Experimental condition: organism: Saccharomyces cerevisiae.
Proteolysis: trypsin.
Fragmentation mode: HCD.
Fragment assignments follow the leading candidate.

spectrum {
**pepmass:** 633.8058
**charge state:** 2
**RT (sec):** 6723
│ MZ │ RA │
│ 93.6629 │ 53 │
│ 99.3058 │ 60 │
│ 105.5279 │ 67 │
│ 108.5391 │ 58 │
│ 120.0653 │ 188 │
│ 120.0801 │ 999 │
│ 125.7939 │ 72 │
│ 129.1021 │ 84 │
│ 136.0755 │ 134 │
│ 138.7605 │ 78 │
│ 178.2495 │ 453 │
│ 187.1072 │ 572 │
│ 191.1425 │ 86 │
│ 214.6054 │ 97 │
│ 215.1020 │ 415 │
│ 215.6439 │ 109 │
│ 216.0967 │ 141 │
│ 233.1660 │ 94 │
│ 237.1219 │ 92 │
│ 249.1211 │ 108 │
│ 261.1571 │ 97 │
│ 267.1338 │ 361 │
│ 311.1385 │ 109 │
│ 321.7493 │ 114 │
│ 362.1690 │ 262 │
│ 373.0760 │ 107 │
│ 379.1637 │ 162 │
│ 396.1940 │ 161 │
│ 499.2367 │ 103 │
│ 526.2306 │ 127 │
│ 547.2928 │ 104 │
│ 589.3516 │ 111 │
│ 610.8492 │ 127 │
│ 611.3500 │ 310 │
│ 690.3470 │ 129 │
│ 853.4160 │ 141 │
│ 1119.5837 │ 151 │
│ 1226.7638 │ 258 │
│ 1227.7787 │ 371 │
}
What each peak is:
y1 +T	120.0653
y2 +F	267.1338
b2 +DV	215.1020
b3 +F	362.1690
b6 +LSQ	690.3470
b7 +Y	853.4160
y2-18	249.1211
y3-18	396.1940
a2	187.1072
SQ internal	216.0967
FL-28 internal	233.1660
FL internal	261.1571
YF internal	311.1385
SQY internal	379.1637
SQYF internal	526.2306
immonium F	120.0801
immonium Y	136.0755
What it could be: {"DVFLSQYFFT": "99%"}
Explained intensity: 58% | Measured neutral mass: 1265.597 Da | Specificity: one end was not made by the enzyme | Stretches of unproven order: D1-V2, L4-Q6